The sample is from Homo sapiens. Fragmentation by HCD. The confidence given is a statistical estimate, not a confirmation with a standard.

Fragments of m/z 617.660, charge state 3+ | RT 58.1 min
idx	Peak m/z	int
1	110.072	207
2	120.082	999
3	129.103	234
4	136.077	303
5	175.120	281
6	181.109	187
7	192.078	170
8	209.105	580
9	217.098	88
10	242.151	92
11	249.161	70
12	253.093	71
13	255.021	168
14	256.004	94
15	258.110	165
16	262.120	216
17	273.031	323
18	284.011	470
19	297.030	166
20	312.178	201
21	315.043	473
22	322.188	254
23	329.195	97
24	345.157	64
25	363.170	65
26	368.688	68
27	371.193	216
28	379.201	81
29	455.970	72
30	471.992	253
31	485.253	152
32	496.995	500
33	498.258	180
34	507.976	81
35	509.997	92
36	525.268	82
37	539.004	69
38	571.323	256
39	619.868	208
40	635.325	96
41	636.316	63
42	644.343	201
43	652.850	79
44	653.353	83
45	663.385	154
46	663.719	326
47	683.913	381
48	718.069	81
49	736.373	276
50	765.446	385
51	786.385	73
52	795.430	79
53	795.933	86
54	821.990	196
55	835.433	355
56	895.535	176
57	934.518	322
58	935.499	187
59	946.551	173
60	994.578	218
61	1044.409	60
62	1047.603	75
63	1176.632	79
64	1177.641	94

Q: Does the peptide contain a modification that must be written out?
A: No modifications to list.

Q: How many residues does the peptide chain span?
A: 15 residues in total.

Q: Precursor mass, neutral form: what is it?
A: 1849.958 Da, found by subtracting 1.00728 from the m/z and multiplying the difference by 3.

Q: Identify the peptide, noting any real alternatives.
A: FNTAIQEIVVTHWHR [0.90]

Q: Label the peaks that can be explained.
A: 110.072 immonium H, 120.082 immonium F, 175.120 y1, 262.120 b2, 312.178 y2, 345.157 b3-H2O, 363.170 b3, 368.688 y5(2+), 371.193 IQE internal, 498.258 y3, 635.325 y4, 644.343 y10-NH3(2+), 652.850 y10(2+), 653.353 y10(2+) M+1, 736.373 y5, 786.385 b7-H2O, 795.430 y13(2+), 795.933 y13(2+) M+1, 835.433 y6, 934.518 y7, 1047.603 y8, 1176.632 y9, 1177.641 y9 M+1

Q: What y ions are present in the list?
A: y1, y2, y3, y4, y5, y6, y7, y8, y9, y10 and y13.